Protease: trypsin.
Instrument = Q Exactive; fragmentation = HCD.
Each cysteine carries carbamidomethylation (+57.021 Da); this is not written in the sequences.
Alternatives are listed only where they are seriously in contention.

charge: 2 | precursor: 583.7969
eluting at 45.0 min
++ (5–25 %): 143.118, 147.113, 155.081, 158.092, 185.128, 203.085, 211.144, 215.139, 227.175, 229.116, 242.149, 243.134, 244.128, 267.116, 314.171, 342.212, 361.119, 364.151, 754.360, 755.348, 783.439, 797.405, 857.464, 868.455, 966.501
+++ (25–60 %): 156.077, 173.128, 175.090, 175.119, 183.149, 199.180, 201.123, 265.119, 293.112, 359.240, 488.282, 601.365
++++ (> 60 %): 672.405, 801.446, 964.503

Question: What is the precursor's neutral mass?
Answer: 1165.579 Da = 2 × (m/z − 1.00728).

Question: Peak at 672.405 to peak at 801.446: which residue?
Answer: The peaks are 129.041 apart, matching glutamate (E) with residue mass 129.043.

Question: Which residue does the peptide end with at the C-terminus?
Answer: Arginine, symbol R.

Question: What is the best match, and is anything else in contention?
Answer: AMYEAIELAR
Match probability: 0.99
Competing matches: -

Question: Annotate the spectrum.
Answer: 175.119 = y1, 359.240 = y3, 488.282 = y4, 601.365 = y5, 672.405 = y6, 801.446 = y7, 964.503 = y8, 203.085 = b2, 158.092 = y1-NH3, 342.212 = y3-NH3, 783.439 = y7-H2O, 175.090 = a2, 185.128 = internal AI, 215.139 = internal IE-CO, 243.134 = internal IE, 265.119 = internal YE-CO, 293.112 = internal YE, 314.171 = internal EAI, 364.151 = internal YEA

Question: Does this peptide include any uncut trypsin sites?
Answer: None.

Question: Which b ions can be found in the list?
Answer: b2.

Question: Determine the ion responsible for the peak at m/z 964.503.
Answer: The m/z 964.503 peak is y8, meaning the last 8 residues (YEAIELAR), charge 1+.

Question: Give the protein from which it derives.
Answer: Oxygen-dependent choline dehydrogenase (MMYC01_203429, A0A175W912), residues 551 to 560.